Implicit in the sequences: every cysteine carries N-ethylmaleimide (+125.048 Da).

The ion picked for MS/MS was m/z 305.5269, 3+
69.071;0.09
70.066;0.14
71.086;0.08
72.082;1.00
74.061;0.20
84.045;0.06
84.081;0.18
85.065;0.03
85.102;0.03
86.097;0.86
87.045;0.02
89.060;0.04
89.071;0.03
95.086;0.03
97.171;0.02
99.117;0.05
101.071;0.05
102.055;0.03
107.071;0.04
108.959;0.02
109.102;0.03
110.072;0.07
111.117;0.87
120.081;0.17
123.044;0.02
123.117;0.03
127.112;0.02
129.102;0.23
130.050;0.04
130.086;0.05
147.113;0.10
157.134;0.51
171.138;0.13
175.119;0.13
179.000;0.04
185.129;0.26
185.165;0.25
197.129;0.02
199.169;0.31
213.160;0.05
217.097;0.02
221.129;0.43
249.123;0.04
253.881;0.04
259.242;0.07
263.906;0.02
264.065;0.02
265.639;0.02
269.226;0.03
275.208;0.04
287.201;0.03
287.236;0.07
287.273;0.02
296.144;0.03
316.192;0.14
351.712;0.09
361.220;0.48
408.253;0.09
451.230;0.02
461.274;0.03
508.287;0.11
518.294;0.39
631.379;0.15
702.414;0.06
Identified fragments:
y1: 147.113
y1^2+: 74.061
y2: 275.208
y4: 461.274
y5: 518.294
y6: 631.379
y6^2+: 316.192
y7: 702.414
y7^2+: 351.712
y8^2+: 408.253
b2: 213.160
y1-18: 129.102
y1-17: 130.086
a2: 185.165
Imm-V: 72.082
Imm-E-18: 84.045
Imm-K-17: 84.081
Imm-L/I: 86.097
Imm-E: 102.055
Sequence: VLALGGEKK (confidence 0.99)
PTMs: none
Calculated monoisotopic mass: 913.5597 Da
Precursor mass error: -0.9 ppm
Matched intensity: 45%
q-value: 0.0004
Measured neutral mass: 913.559 Da

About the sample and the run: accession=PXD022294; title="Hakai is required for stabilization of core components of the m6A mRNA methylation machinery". The sample derives from Drosophila melanogaster. Recorded for this sample: strain: S2R+; material: cells; genotype: control knockdown (lacZ dsRNA). Proteins were subjected to digestion with trypsin. Note that the data were acquired on Q Exactive Plus with HCD fragmentation.